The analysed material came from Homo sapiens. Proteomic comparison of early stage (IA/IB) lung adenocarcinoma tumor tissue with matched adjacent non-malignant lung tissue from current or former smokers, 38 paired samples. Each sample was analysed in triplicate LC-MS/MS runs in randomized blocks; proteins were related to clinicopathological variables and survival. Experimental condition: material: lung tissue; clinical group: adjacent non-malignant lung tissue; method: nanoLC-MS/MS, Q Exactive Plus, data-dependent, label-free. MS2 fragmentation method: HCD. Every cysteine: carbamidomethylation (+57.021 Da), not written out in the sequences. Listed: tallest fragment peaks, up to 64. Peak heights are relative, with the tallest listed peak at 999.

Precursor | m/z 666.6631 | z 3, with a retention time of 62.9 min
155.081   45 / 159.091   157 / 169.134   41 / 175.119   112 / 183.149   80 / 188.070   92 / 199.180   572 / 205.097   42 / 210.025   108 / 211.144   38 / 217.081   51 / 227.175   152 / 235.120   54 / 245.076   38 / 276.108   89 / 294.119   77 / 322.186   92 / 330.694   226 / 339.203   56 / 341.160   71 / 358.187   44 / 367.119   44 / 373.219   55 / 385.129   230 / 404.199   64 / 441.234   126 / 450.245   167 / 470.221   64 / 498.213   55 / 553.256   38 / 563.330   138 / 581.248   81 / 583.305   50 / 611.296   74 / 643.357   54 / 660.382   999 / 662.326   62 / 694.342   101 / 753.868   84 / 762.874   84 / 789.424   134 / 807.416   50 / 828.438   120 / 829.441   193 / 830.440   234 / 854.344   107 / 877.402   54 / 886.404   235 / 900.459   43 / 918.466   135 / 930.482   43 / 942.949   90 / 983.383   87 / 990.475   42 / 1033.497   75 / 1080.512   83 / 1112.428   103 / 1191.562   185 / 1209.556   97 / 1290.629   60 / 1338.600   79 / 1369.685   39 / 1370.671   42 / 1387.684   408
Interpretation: IISCHPVGTDEEPLQFR (99%)
Modified residues: only the fixed ones
Elemental formula: C87H136N24O28S
Calculated mass: 1996.9677 Da
Precursor mass error: -0.1 ppm
Matched intensity: 71%
Bond coverage: 14 of 16
Protein match: Fibronectin (FN1, P02751)
Location: 2224-2240
Protein's organism: Homo sapiens
Neutral mass: 1996.967 Da
Fragment matches:
- y1, 175.119
- internal PL-CO, 183.149
- a2, 199.180
- internal PL, 211.144
- internal TD, 217.081
- b2, 227.175
- internal HP, 235.120
- internal DE, 245.076
- y2, 322.186
- y5++, 330.694
- internal PLQ, 339.203
- internal SCH-H2O, 367.119
- internal SCH, 385.129
- y3, 450.245
- internal PVGTD, 470.221
- internal ISCH, 498.213
- y4, 563.330
- a5, 583.305
- b5, 611.296
- y5-NH3, 643.357
- y5, 660.382
- y12++, 694.342
- y13-H2O++, 753.868
- y13++, 762.874
- y6, 789.424
- b7, 807.416
- y15-H2O++, 877.402
- y15++, 886.404
- y7-H2O, 900.459
- y7, 918.466
- y16++, 942.949
- y8, 1033.497
- b10, 1080.512
- y10, 1191.562
- b11, 1209.556
- y11, 1290.629
- b12, 1338.600
- y12, 1387.684